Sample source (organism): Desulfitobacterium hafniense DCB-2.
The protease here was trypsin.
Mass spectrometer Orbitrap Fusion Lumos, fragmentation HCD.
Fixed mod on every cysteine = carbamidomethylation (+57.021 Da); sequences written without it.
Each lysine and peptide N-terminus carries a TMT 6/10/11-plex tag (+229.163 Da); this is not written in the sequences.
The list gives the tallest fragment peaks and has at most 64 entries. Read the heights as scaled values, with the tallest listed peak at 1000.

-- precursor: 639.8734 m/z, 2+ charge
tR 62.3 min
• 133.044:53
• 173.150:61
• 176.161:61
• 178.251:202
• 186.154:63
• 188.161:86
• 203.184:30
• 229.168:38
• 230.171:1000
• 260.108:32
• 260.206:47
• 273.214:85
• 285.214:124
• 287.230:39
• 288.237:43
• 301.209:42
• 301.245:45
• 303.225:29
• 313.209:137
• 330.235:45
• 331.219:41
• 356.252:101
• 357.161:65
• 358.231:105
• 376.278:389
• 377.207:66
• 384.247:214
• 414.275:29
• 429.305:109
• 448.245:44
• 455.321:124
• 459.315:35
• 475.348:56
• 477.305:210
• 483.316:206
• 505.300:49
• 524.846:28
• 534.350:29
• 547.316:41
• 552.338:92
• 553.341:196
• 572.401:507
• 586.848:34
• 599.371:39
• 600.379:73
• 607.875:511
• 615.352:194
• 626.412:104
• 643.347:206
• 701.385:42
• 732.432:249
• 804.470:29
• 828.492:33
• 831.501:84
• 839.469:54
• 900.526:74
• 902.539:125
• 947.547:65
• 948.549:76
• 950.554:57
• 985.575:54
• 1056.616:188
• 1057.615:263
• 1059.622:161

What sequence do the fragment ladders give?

The precursor ion at m/z 639.8734 carries charge 2+, so its neutral mass is 1277.732 Da.

In the y series, reading runs from the C-terminus and begins at water plus a proton (19.018):
y1 376.278: +357.260 = K(+229.16)
y2 475.348: +99.070 = V
y3 572.401: +97.053 = P
y4 732.432: +160.031 = C(+57.02)
y5 831.501: +99.069 = V
y6 902.539: +71.038 = A
Beyond the last y ion, up to the whole peptide (MH+): 376.20 = M(+15.99) with the terminal +229.16

b ladder from the N-terminus, baseline proton = 1.007:
b1 377.207: +376.200 = M(+15.99) with the terminal +229.16
b2 448.245: +71.038 = A
b3 547.316: +99.071 = V

We match the spectrum to M(ox)AVCPVK, calculated mass 1277.724 Da.

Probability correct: 0.99
Peak annotations: 133.044: imm C(cam), 230.171: intact tag, 357.161: VCP internal, 376.278: y1, 377.207: b1, 384.247: b2-CH4SO, 448.245: b2, 475.348: y2, 483.316: b3-CH4SO, 547.316: b3, 572.401: y3, 607.875: precursor-CH4SO²⁺, 643.347: b4-CH4SO, 732.432: y4, 831.501: y5, 839.469: b6-CH4SO, 902.539: y6